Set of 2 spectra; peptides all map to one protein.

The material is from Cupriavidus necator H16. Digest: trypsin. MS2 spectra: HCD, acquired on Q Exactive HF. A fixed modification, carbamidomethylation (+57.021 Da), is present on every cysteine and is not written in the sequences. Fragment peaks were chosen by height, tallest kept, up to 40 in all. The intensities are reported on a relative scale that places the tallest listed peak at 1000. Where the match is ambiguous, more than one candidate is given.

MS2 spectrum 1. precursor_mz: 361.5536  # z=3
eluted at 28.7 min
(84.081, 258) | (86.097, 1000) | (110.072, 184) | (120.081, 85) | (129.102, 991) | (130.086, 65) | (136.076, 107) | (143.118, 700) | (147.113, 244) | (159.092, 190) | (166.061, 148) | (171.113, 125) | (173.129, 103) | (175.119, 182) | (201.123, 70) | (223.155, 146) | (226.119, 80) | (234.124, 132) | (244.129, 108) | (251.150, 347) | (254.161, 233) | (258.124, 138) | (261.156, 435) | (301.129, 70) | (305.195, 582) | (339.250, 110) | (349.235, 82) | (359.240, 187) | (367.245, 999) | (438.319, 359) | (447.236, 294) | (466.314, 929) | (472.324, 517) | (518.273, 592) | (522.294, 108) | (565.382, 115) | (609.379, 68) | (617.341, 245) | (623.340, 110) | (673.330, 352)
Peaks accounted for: y1 +K (147.11) | y2 +N (261.16) | y3 +W (447.24) | y4 +A (518.27) | y5 +V (617.34) | b2 +RP (254.16) | b3 +I (367.25) | b4 +V (466.31) | b5 +V (565.38) | y1-H2O (129.10) | y1-NH3 (130.09) | y2-NH3 (244.13) | b3-H2O (349.24) | b3-H2O^2+ (175.12) | a3 (339.25) | a4 (438.32) | int. VA-CO (143.12) | int. VA (171.11) | int. AW (258.12) | int. WN (301.13) | immonium K-NH3 (84.08) | immonium L/I (86.10) | immonium W (159.09)
ID: RPIVVAWNK (confidence 99%)

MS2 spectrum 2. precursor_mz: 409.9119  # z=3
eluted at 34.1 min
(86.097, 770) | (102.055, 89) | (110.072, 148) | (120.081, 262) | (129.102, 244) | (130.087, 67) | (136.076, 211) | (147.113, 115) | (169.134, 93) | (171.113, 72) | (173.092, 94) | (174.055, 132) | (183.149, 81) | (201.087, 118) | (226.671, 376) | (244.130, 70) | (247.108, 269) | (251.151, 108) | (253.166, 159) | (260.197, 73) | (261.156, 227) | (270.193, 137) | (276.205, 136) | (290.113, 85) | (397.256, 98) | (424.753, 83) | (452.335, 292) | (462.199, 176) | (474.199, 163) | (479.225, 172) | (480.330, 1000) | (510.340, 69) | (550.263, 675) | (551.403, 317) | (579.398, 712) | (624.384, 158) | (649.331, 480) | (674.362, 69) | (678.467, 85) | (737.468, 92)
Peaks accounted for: y1 +K (147.11) | y2 +N (261.16) | y3 +W[Dioxidation] (479.23) | y4 +A (550.26) | y5 +V (649.33) | b2 +LR (270.19) | b4 +PI (480.33) | b5 +V (579.40) | b6 +V (678.47) | y1-H2O (129.10) | y1-NH3 (130.09) | y2-NH3 (244.13) | y3-NH3 (462.20) | b2-NH3 (253.17) | a4 (452.34) | a5 (551.40) | int. VA (171.11) | int. AW[Dioxidation] (290.11) | immonium L/I (86.10)
ID: LRPIVVAW[Dioxidation]NK (confidence 90%)

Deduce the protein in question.
Probable extra-cytoplasmic solute receptor (H16_A0592, Q0KE31).

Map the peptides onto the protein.
LRPIVVAWNK (216-225), RPIVVAWNK (217-225).

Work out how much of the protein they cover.
Coverage = 10/322 residues = 3%.